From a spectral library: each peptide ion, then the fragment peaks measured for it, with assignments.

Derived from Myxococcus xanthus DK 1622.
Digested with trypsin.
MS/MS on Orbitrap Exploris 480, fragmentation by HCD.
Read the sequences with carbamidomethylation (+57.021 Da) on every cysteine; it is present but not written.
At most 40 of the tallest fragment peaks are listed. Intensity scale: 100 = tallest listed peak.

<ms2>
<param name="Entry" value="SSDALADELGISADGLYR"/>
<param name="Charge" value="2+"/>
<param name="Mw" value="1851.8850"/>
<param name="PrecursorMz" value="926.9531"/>
<mz>272.0886 274.1032 290.0986 300.1559 316.1149 333.1402 338.1825 343.1251 361.1356 371.1932 429.1983 432.1765 438.1971 446.2253 456.2080 474.2194 500.2389 508.2886 527.2438 545.2588 623.3149 642.2733 660.2836 694.3536 771.3178 781.3843 789.3268 884.3934 894.4669 902.4153 908.3975 941.4316 951.4907 959.4332 1064.5750 1175.6189 1193.6183 1308.6429 1379.6833 1492.7704</mz>
<intensity>9 5 24 6 4 5 8 8 40 4 10 4 5 13 12 20 5 29 7 12 9 4 8 15 8 66 15 5 18 6 4 6 100 9 42 4 23 53 68 15</intensity>
<annotation>"b3-H2O" "internal SDA" "b3" "internal DAL" "internal ADE" "a4" "y2" "b4-H2O" "b4" "internal DALA" "internal LADE" "" "" "a5" "b5-H2O" "b5" "" "y4" "b6-H2O" "b6" "y5" "b7-H2O" "b7" "y6" "b8-H2O" "y7" "b8" "b9-H2O" "y8" "b9" "" "" "y9" "b10" "y10" "" "y11" "y12" "y13" "y14"</annotation>
</ms2>
Assignment confidence: 0.99